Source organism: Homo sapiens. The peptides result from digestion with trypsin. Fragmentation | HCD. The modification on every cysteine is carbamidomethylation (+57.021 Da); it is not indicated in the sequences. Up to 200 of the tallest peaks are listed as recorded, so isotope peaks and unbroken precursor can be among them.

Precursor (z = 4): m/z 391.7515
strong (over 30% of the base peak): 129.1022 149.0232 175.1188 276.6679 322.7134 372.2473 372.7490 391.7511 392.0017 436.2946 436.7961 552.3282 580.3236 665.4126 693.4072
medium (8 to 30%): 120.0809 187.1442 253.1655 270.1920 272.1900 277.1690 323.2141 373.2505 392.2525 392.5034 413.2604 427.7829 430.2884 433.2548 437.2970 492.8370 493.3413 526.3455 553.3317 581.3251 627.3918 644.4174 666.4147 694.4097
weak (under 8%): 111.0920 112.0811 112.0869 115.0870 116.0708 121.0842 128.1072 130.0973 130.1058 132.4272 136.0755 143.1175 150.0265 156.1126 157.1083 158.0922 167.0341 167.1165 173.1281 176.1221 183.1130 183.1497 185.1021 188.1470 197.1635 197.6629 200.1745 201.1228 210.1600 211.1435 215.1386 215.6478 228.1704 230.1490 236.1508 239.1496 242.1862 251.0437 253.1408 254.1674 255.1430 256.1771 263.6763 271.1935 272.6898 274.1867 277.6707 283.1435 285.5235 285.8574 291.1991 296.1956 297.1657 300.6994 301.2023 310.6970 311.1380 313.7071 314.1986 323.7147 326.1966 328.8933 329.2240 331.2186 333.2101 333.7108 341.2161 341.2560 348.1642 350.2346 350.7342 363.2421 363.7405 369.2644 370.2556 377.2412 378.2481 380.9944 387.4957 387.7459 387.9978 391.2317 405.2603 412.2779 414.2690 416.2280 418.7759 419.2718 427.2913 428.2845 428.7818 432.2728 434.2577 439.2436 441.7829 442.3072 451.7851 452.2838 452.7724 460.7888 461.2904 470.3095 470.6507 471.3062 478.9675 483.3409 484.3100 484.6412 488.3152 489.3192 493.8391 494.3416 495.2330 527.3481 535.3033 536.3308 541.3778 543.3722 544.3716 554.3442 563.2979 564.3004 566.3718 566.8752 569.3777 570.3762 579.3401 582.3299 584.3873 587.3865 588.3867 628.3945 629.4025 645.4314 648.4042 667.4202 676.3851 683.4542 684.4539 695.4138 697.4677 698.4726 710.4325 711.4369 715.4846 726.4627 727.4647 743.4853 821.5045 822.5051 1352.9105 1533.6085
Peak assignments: y1 +R = 175.1188; y2 +R = 331.2186; y3 +V = 430.2884; y3 2+ = 215.6478; y4 +I = 543.3722; y4 2+ = 272.1900; y5 +T = 644.4174; y5 2+ = 322.7134; y6 +V = 743.4853; y6 2+ = 372.2473; y7 2+ +K = 436.2946; y7 3+ = 291.1991; y8 2+ +L = 492.8370; y8 3+ = 328.8933; y9 2+ +F = 566.3718; y10 3+ +Y = 432.2728; b2 +LR = 270.1920; b3 +Y = 433.2548; b4 +F = 580.3236; b5 +L = 693.4072; b6 +K = 821.5045; b7 2+ +V = 460.7888; y1-H2O = 157.1083; y1-NH3 = 158.0922; y3-H2O = 412.2779; y3-NH3 = 413.2604; y4-NH3 = 526.3455; y4-NH3 2+ = 263.6763; y5-NH3 = 627.3918; y5-H2O 2+ = 313.7071; y6-NH3 = 726.4627; y6-H2O 2+ = 363.2421; y7-H2O 2+ = 427.2913; y7-NH3 2+ = 427.7829; b2-NH3 = 253.1655; b3-NH3 = 416.2280; b4-NH3 = 563.2979; b5-NH3 = 676.3851; b7-H2O 2+ = 451.7851; a3 = 405.2603; a4 = 552.3282; a5 = 665.4126; parent-NH3 4+ = 387.4957; parent 4+ = 391.7511; int. VT-CO = 173.1281; int. VT-H2O = 183.1130; int. TI-CO = 187.1442; int. KV-CO = 200.1745; int. VT = 201.1228; int. TI = 215.1386; int. KV = 228.1704; int. LK = 242.1862; int. VR = 256.1771; int. YF-CO = 283.1435; int. YF = 311.1380; int. LKV = 341.2560; int. TIVR = 470.3095; imm R-NH3 = 112.0869; imm F = 120.0809; imm Y = 136.0755; imm F 13C = 121.0842; y1 13C = 176.1221; int. TI-CO 13C = 188.1470; b2-NH3 13C = 254.1674; b2 13C = 271.1935; y4 2+ 13C = 272.6898; y5 2+ 13C = 323.2141; y5 2+ 13C2 = 323.7147; y6-H2O 2+ 13C = 363.7405; y6 2+ 13C = 372.7490; y6 2+ 13C2 = 373.2505; parent-NH3 4+ 13C = 387.7459; parent-NH3 4+ 13C2 = 387.9978; parent 4+ 13C = 392.0017; parent 4+ 13C2 = 392.2525; parent 4+ 13C3 = 392.5034; y7-NH3 2+ 13C = 428.2845; y7-NH3 2+ 13C2 = 428.7818; b3 13C = 434.2577; y7 2+ 13C = 436.7961; y7 2+ 13C2 = 437.2970; b7-H2O 2+ 13C = 452.2838; b7 2+ 13C = 461.2904; y8 2+ 13C = 493.3413; y8 2+ 13C2 = 493.8391; y8 2+ 13C3 = 494.3416; y4-NH3 13C = 527.3481; y4 13C = 544.3716; a4 13C = 553.3317; b4-NH3 13C = 564.3004; y9 2+ 13C = 566.8752; b4 13C = 581.3251; b4 13C2 = 582.3299; y5-NH3 13C = 628.3945; y5-NH3 13C2 = 629.4025; a5 13C = 666.4147; a5 13C2 = 667.4202; b5 13C = 694.4097; b5 13C2 = 695.4138; y6-NH3 13C = 727.4647; b6 13C = 822.5051
Top hit: LRYFLKVTIVRR 99%
Elemental formula: C74H126N22O15; Matched intensity: 75%; Cleavages seen: 10 of 11; Species: Homo sapiens; Order not shown by the fragments: L1-R2